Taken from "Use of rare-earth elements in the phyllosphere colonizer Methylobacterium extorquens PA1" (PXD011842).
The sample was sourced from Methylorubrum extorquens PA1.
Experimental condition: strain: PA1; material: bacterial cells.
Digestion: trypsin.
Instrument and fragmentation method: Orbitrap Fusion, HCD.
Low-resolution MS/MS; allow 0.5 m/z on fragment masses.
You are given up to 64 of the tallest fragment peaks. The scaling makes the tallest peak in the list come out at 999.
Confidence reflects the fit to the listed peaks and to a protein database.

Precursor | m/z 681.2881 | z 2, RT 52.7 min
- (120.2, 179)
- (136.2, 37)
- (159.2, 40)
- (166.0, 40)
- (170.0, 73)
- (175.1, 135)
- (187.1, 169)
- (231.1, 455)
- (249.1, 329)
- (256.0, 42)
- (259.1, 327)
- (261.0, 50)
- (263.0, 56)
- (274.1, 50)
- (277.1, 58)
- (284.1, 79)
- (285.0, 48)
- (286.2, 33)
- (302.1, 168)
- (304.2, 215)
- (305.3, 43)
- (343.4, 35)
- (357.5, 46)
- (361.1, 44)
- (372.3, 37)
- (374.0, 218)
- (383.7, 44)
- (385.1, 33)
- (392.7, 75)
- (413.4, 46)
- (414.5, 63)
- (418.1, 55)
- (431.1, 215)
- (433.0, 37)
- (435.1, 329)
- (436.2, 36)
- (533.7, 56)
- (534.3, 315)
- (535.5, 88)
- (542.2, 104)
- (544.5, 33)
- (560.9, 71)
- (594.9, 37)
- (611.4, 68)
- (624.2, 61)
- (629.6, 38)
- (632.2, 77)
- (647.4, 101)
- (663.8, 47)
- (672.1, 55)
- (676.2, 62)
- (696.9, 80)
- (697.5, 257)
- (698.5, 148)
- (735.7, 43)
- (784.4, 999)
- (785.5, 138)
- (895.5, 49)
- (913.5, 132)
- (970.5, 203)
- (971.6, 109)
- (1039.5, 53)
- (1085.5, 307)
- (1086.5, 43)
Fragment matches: {"120.2": "immonium F", "136.2": "immonium Y", "175.1": "y1+", "249.1": "a2+", "259.1": "b2-H2O+", "277.1": "b2+", "304.2": "y2+", "374.0": "b3-H2O+", "392.7": "y6++", "418.1": "y3-NH3+", "431.1": "b4-H2O+", "435.1": "y3+", "436.2": "y3+ iso1", "534.3": "y4+", "535.5": "y4+ iso1", "647.4": "b6-H2O+", "697.5": "y5+", "698.5": "y5+ iso1", "784.4": "y6+", "785.5": "y6+ iso1", "895.5": "y7-H2O+", "913.5": "y7+", "970.5": "y8+", "971.6": "y8+ iso1", "1085.5": "y9+", "1086.5": "y9+ iso1"}
Interpretation: EFDGESYVMER
Match confidence: very strong
Other contenders: n/a
Chemical formula: C58H84N14O22S; Calculated monoisotopic mass: 1360.5605 Da; Mass error: +0.8 ppm; Share of listed intensity explained: 66%; Backbone bonds with an ion: 9 of 10; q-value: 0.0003; Observed mass: 1360.562 Da; Order not shown by the fragments: E1-F2